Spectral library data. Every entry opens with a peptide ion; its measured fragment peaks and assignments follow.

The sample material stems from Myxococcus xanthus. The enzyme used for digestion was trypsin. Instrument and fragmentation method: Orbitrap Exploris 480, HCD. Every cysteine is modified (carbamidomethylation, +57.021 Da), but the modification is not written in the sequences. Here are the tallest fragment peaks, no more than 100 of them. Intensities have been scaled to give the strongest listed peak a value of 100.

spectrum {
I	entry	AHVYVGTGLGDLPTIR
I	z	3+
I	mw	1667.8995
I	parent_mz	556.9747
#,MZ,Int.,annotation
1,260.140,12,
2,263.103,2,
3,263.141,2,VY internal
4,271.176,2,y2-NH3
5,272.173,13,
6,283.178,1,
7,286.140,7,LGD internal
8,288.135,9,
9,288.203,3,y2
10,300.199,3,y5²⁺
11,308.172,24,b3
12,308.215,2,
13,310.159,2,
14,311.171,3,
15,341.688,7,
16,343.163,3,GLGD internal
17,355.685,12,b7-H2O²⁺
18,365.195,2,
19,370.198,5,
20,384.196,17,b8-H2O²⁺
21,389.251,9,y3
22,393.201,2,b8²⁺
23,401.219,2,
24,404.729,2,
25,416.262,1,
26,426.737,3,
27,437.215,2,
28,440.212,2,
29,443.241,2,a4
30,458.226,2,
31,468.302,4,
32,469.280,7,y4-NH3
33,471.235,18,b4
34,479.259,2,
35,483.223,3,
36,485.284,2,
37,486.209,2,
38,486.304,100,y4
39,504.752,3,
40,513.350,3,
41,526.766,2,b11-H2O²⁺
42,527.269,3,
43,528.266,2,
44,539.287,3,
45,542.310,5,a5
46,544.322,2,
47,547.321,3,
48,547.798,3,
49,548.318,5,
50,550.964,2,
51,560.301,2,
52,570.304,18,b5
53,596.804,3,
54,599.389,47,y5
55,611.294,3,
56,627.326,10,b6
57,629.312,2,
58,631.333,1,
59,638.831,2,
60,647.326,5,
61,668.319,2,
62,681.862,9,
63,686.325,4,
64,695.363,2,
65,699.402,2,
66,700.381,3,a7
67,703.870,5,
68,710.371,10,
69,711.382,10,
70,712.389,11,
71,714.415,26,y6
72,720.867,2,
73,721.389,2,
74,728.373,7,b7
75,735.380,2,
76,739.379,2,
77,741.374,3,
78,745.373,4,
79,752.890,4,
80,753.426,5,y7-H2O
81,757.397,5,a8
82,761.384,4,
83,762.365,2,
84,767.384,27,b8-H2O
85,771.251,2,
86,771.437,79,y7
87,785.394,40,b8
88,788.414,3,
89,823.470,4,
90,824.467,10,
91,825.473,19,
92,826.487,4,
93,844.444,3,
94,884.521,4,y8
95,886.485,3,
96,898.482,5,b9
97,941.545,5,y9
98,1052.524,3,b11-H2O
99,1070.528,15,b11
100,1072.548,2,
}
ID confidence: 99%

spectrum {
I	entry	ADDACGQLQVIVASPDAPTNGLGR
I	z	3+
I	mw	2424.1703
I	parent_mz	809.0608
#,MZ,Int.,annotation
1,251.101,5,
2,268.166,18,
3,284.126,10,PDA internal
4,297.156,34,
5,300.120,5,SPD internal
6,302.099,16,b3
7,310.158,22,
8,312.157,8,
9,315.172,5,
10,357.698,8,y7²⁺
11,366.131,6,
12,367.236,8,
13,371.156,5,ASPD internal
14,373.136,7,b4
15,401.213,10,
16,434.735,11,
17,435.237,17,
18,452.234,11,
19,454.233,5,
20,472.256,8,
21,473.252,5,
22,480.198,10,
23,490.257,7,y10-H2O²⁺
24,499.257,44,y10²⁺
25,513.349,15,
26,529.733,22,
27,533.167,9,b5
28,542.774,9,y11²⁺
29,575.300,5,
30,586.273,22,
31,617.331,5,y6
32,619.320,6,y13-NH3²⁺
33,629.338,28,
34,635.807,10,
35,676.341,15,
36,677.346,16,
37,695.844,13,
38,696.347,14,
39,700.373,11,
40,707.433,9,
41,714.390,45,y7
42,716.385,5,
43,718.241,10,b7
44,719.387,5,
45,721.397,7,
46,744.879,6,
47,752.382,5,
48,771.413,5,
49,772.412,6,
50,773.398,5,
51,773.756,9,
52,775.387,9,
53,783.411,10,
54,785.430,32,y8
55,789.425,7,y16-NH3²⁺
56,790.429,10,
57,791.422,6,
58,799.906,5,
59,800.404,9,
60,818.460,7,
61,819.462,9,
62,820.468,9,
63,821.460,5,
64,831.321,9,b8
65,831.930,6,
66,836.474,4,
67,868.465,44,
68,869.467,60,
69,889.443,9,
70,900.459,18,y9
71,905.419,8,
72,919.477,6,
73,945.985,5,
74,959.385,26,b9
75,979.504,5,y10-H2O
76,980.491,7,y10-NH3
77,983.535,9,
78,984.525,5,
79,997.507,100,y10
80,1006.470,5,
81,1032.520,8,
82,1033.511,15,
83,1039.537,5,
84,1040.485,8,
85,1041.445,7,
86,1058.456,45,b10
87,1084.536,40,y11
88,1103.556,5,
89,1104.528,16,
90,1112.580,7,
91,1155.573,40,y12
92,1164.617,7,
93,1165.614,15,
94,1171.541,20,b11
95,1172.563,11,
96,1227.612,6,
97,1229.584,5,
98,1254.644,18,y13
99,1367.708,5,
100,1390.690,9,
}
ID confidence: 99%